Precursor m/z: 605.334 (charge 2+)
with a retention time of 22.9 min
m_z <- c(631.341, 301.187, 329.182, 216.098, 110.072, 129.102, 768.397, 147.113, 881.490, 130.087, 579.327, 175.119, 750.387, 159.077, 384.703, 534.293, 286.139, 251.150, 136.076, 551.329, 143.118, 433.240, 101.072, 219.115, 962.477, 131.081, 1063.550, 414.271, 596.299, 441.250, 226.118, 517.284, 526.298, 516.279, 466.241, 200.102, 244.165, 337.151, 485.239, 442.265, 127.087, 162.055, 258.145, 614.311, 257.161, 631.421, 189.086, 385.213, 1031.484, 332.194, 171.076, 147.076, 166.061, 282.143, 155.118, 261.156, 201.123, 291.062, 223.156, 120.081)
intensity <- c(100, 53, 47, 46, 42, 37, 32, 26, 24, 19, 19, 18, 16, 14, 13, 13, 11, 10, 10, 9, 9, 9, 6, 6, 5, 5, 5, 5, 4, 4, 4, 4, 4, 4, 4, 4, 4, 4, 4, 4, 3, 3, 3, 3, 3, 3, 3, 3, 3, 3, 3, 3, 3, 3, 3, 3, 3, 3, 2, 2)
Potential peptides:
1) QSILNRHWR (confidence 70%)
Assignments: 175.119: y1+; 768.397: y5+; 384.703: y5++; 881.490: y6+; 441.250: y6++; 216.098: b2+; 329.182: b3+; 442.265: b4+; 101.072: a1+; 301.187: a3+; 414.271: a4+; 201.123: int SI; 110.072: imm(H)

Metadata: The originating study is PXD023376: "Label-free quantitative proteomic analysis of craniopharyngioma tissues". Source organism: Homo sapiens. The sample: material: tumor tissue; clinical group: papillary craniopharyngioma. Proteolysis: trypsin. Mass spectrometer Q Exactive Plus, fragmentation HCD.